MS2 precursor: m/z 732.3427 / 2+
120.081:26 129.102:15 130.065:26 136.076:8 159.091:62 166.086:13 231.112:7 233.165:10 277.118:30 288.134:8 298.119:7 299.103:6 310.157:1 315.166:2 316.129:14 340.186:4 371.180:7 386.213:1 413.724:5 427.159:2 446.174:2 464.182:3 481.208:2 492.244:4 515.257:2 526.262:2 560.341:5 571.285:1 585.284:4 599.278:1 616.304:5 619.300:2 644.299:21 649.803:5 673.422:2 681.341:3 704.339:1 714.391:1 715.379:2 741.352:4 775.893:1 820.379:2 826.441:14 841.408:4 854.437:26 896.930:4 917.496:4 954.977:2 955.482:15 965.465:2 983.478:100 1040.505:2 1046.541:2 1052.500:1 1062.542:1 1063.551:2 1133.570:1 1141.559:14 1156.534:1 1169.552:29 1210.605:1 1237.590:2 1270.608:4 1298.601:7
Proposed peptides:
- AASREEPIEWEF, 99%
Chemical formula: C66H94N16O22; Mass error: -1.4 ppm; Matched intensity: 76%; Bonds covered: 8 of 11; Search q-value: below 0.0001; Species: Homo sapiens; Precursor neutral mass: 1462.671 Da; Order taken from the database: A1-R4
Annotated peaks: 166.086 y1; 481.208 y3; 386.213 b4; 515.257 b5; 644.299 b6; 741.352 b7; 371.180 b7(2+); 854.437 b8; 983.478 b9; 492.244 b9(2+); 1169.552 b10; 585.284 b10(2+); 1298.601 b11; 649.803 b11(2+); 277.118 y2-H2O; 965.465 b9-H2O; 616.304 a6; 826.441 a8; 955.482 a9; 1141.559 a10; 1270.608 a11; 288.134 int(EW-CO); 298.119 int(EW-H2O); 316.129 int(EW); 340.186 int(EPI); 526.262 int(PIEW); 120.081 immonium F; 159.091 immonium W

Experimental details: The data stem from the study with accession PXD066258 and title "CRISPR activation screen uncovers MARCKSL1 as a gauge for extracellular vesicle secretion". The specimen is from Homo sapiens. The study asks how cells balance plasma membrane budding and late endosome fusion in extracellular vesicle release, following up a CRISPRa screen that identified MARCKSL1 as a regulator of CD63 surface display. These runs are gel bands from TurboID proximity biotinylation pull-downs used to find MARCKSL1 interaction partners in human cells. Cleaved with trypsin. The technique used to fragment the peptides was HCD.